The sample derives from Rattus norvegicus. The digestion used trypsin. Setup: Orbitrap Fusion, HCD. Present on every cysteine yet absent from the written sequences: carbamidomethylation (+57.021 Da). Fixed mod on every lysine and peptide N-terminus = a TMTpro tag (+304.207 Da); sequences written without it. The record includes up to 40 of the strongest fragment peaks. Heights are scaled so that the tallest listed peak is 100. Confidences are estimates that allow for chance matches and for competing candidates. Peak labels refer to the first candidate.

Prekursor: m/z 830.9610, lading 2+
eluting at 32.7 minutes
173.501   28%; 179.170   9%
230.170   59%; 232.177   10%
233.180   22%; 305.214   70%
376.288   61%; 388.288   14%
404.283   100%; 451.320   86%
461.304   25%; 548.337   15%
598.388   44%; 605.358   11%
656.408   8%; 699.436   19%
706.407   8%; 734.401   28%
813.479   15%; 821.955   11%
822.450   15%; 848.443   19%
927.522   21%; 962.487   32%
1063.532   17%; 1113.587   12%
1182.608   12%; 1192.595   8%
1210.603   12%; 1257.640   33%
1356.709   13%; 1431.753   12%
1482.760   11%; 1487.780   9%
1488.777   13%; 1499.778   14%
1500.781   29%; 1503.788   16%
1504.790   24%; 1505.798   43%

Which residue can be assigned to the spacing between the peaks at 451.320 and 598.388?
The spacing comes out at 147.068. That corresponds to phenylalanine (F), residue mass 147.068.

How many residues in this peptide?
Length: 10 residues.

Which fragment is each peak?
451.320 y1+ +K, 598.388 y2+ +F, 699.436 y3+ +T, 813.479 y4+ +N, 927.522 y5+ +N, 1113.587 y7+ +GE, 1257.640 y9+ +GS, 404.283 b1+ +V, 461.304 b2+ +G, 548.337 b3+ +S, 605.358 b4+ +G, 734.401 b5+ +E, 848.443 b6+ +N, 962.487 b7+ +N, 1063.532 b8+ +T, 1210.603 b9+ +F, 1182.608 y8-H2O+, 1192.595 b9-H2O+, 376.288 a1+, 706.407 a5+, 821.955 precursor-H2O++, 822.450 precursor-NH3++, 305.214 tag ion

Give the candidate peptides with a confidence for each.
VGSGENNTFK 99%

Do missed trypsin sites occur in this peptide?
The peptide contains none.

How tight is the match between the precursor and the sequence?
m/z (calc) = 830.9611; error = -0.2 ppm.

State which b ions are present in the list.
b1, b2, b3, b4, b5, b6, b7, b8 and b9.